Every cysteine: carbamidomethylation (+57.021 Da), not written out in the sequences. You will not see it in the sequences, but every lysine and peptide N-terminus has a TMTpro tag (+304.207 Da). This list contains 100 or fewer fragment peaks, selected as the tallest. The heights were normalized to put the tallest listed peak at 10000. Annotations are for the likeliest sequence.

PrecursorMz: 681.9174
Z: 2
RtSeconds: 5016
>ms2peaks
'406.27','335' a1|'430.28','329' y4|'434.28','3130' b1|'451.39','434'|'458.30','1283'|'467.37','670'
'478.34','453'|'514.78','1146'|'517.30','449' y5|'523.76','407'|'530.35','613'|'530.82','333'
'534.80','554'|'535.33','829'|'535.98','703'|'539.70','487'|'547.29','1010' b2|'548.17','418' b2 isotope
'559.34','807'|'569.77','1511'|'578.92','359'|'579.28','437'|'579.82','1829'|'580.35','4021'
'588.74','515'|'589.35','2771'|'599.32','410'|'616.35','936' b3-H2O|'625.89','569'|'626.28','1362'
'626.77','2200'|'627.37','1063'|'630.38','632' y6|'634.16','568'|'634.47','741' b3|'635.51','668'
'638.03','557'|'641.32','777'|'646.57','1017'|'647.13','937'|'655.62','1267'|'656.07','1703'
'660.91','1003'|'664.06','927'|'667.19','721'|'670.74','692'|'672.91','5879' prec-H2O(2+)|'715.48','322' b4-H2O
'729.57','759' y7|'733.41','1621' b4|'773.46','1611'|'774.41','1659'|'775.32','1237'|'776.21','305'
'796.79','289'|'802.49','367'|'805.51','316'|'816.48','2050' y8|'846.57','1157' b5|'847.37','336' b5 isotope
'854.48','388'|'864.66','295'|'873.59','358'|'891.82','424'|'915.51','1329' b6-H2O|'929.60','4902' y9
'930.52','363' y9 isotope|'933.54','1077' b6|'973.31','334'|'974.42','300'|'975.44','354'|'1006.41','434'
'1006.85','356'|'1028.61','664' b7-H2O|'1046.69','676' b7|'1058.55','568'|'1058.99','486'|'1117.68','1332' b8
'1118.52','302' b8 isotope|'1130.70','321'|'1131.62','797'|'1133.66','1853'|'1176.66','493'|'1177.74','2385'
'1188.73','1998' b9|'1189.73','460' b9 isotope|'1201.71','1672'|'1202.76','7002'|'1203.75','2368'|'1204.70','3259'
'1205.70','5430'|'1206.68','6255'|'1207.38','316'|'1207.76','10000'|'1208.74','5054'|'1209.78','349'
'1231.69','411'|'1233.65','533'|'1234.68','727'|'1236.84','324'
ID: ELSVLSLAAR
Match confidence: 0.99
Elemental formula: C54[13C]7H108N14[15N]2O18
Theoretical neutral mass: 1361.8203 Da
Matched intensity: 26%
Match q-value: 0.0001
From protein: Putative two-component system response regulator (KY5_2385, A0A291Q7D1)
Protein positions: 146-155
Neutral mass: 1361.820 Da

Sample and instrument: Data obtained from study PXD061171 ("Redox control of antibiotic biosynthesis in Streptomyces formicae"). The sample derives from Streptomyces formicae. Conditions of this sample: material: whole-cell biomass; medium: SFM agar; time: 5 days growth. Peptides were generated by digestion with trypsin. Spectra were recorded on Orbitrap Eclipse using CID fragmentation. Fragment masses are of low resolution, good to about 0.5 m/z.